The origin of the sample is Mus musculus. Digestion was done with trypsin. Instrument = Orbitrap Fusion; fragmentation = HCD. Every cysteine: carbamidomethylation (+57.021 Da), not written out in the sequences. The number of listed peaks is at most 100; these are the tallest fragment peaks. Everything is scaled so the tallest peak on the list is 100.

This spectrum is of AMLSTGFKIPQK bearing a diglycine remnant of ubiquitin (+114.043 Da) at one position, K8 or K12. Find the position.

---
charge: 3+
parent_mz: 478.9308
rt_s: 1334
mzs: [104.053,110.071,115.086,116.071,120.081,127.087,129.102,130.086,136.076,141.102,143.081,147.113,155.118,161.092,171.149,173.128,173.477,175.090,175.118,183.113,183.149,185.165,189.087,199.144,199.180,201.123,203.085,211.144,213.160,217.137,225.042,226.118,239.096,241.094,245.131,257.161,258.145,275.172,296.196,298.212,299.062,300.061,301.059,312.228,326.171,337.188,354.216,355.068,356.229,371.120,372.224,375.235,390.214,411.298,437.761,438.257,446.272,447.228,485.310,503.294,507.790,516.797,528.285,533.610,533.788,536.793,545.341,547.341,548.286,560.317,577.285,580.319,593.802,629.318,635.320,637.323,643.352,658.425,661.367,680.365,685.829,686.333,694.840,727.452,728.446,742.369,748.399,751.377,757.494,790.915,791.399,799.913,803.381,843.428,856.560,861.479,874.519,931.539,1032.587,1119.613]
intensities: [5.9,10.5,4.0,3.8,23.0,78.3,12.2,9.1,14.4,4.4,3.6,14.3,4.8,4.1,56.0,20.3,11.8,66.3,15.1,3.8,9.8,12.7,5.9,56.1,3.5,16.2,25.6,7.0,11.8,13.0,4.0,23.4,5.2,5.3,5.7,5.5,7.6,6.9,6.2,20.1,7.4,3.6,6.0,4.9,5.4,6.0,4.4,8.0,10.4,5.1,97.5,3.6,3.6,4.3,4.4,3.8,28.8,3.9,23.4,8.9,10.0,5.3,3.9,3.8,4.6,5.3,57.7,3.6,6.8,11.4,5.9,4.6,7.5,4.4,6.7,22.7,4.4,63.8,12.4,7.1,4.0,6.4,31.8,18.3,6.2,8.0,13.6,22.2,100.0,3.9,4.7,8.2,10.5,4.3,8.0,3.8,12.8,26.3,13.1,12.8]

The observation of y1+ at 147.113, y3+ at 372.224 and y4+ at 485.310 is consistent with K8 and inconsistent with K12. Site = K8; peptide = AMLSTGFK[GG]IPQK.

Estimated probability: 99%
Matched peaks: {"y1+": 147.113, "y2+": 275.172, "y3+": 372.224, "y4+": 485.310, "y5+": 727.452, "y6+": 874.519, "y6++": 437.761, "y7+": 931.539, "y8+": 1032.587, "y8++": 516.797, "y9+": 1119.613, "y9++": 560.317, "b2+": 203.085, "y1-H2O+": 129.102, "y1-NH3+": 130.086, "y2-H2O+": 257.161, "y2-NH3+": 258.145, "y3-H2O+": 354.216, "y8-H2O++": 507.790, "a2+": 175.090, "internal TGFK[GG]": 548.286, "M immonium": 104.053, "F immonium": 120.081}